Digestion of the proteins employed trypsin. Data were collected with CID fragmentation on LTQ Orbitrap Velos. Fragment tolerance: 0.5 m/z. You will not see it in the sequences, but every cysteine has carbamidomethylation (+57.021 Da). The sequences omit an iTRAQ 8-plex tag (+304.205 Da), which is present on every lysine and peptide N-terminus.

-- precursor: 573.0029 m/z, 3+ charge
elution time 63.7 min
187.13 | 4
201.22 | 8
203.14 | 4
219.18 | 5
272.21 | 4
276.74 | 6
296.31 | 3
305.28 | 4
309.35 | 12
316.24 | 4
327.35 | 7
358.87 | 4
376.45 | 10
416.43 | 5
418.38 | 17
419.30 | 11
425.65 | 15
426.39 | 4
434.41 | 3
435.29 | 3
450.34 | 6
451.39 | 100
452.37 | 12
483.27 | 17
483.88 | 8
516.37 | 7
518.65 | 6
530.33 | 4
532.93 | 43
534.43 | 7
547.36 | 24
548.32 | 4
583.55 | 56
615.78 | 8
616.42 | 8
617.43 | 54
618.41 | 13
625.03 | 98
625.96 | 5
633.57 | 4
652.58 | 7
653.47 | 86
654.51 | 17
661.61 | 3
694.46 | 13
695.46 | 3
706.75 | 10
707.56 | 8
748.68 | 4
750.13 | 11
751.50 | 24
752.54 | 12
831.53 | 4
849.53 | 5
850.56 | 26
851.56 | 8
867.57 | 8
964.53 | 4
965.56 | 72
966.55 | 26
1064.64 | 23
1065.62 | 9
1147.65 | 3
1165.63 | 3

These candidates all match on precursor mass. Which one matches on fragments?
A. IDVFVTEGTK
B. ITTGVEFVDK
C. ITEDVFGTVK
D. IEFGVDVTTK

IEFGVDVTTK, listed as D. Tally of matched b and y ions: 6 for A, 2 for B, 2 for C and 16 for D.

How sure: 99%
Explained peaks: [(451.39, "y1"), (276.74, "y2^2+"), (653.47, "y3"), (327.35, "y3^2+"), (752.54, "y4"), (867.57, "y5"), (483.88, "y6^2+"), (418.38, "b1"), (547.36, "b2"), (694.46, "b3"), (751.50, "b4"), (376.45, "b4^2+"), (850.56, "b5"), (965.56, "b6"), (483.27, "b6^2+"), (1064.64, "b7"), (532.93, "b7^2+"), (1165.63, "b8"), (583.55, "b8^2+"), (534.43, "y2-H2O"), (849.53, "y5-H2O"), (1147.65, "b8-H2O"), (625.03, "b9-H2O^2+"), (452.37, "y1 iso1"), (548.32, "b2 iso1"), (654.51, "y3 iso1"), (695.46, "b3 iso1"), (851.56, "b5 iso1"), (1065.62, "b7 iso1")]